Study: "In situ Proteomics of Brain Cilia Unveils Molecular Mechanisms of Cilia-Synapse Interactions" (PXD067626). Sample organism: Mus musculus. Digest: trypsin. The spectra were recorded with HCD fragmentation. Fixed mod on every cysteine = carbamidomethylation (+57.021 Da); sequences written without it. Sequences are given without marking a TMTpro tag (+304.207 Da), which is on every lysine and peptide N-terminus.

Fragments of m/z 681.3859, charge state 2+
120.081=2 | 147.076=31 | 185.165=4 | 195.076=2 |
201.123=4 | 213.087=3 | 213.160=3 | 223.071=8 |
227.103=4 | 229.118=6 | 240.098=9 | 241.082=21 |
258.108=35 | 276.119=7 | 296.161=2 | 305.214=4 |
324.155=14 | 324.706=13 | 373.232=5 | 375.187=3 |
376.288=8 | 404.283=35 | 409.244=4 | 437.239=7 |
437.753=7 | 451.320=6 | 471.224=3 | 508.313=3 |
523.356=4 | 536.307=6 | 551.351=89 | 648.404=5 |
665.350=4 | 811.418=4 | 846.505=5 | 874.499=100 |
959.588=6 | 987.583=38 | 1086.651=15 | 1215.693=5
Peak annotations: 147.076 (y1 +Q) | 276.119 (y2 +E) | 375.187 (y3 +V) | 811.418 (y7) | 404.283 (b1 +V) | 551.351 (b2 +F) | 648.404 (b3 +P) | 874.499 (b5 +PE) | 987.583 (b6 +I) | 1086.651 (b7 +V) | 1215.693 (b8 +E) | 258.108 (y2-H2O) | 376.288 (a1) | 523.356 (a2) | 846.505 (a5) | 959.588 (a6) | 185.165 (int(IV-CO)) | 201.123 (int(VE-CO)) | 213.160 (int(IV)) | 227.103 (int(PE)) | 229.118 (int(VE)) | 324.155 (int(PPE)) | 437.239 (int(PPEI)) | 471.224 (int(FPPE)) | 536.307 (int(PPEIV)) | 665.350 (int(PPEIVE)) | 120.081 (immonium F) | 305.214 (intact tag)
Assignment: VFPPEIVEQ, 99%
Intensity explained: 85%; Bond coverage: 7 of 8; Protein match: Vesicle-fusing ATPase (Nsf, P46460); Location: 239-247; Measured neutral mass: 1360.757 Da; Order not fixed by the main ion series: P4-E5